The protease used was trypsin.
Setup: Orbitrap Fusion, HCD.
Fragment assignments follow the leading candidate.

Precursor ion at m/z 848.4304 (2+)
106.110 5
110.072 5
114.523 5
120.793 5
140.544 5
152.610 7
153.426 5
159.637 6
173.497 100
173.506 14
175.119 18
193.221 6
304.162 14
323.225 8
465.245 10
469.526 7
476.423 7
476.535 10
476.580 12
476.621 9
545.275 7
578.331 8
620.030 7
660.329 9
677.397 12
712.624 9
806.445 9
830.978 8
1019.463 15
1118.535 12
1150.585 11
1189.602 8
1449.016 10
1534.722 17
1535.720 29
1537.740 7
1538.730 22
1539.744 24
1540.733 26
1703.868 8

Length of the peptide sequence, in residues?
11 residues.

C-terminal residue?
Arginine (R).

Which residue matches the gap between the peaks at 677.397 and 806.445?
The gap amounts to 129.048; the matching residue is glutamate (E) at residue mass 129.043.

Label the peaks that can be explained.
y1 (175.119), y2 (304.162), b1 (465.245), b2 (578.331), y5 (660.329), b3 (677.397), b4 (806.445), y8 (1019.463), y9 (1118.535), b7 (1150.585)

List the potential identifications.
1. [TMTpro]-C[Carbamidomethyl]IVETENLEER (confidence 0.99)

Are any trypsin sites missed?
None were missed.

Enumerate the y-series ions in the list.
y1, y2, y5, y8 and y9.

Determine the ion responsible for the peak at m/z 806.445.
The peak at m/z 806.445 is the ion b4, which here means the first 4 residues (CIVE), charge 1+.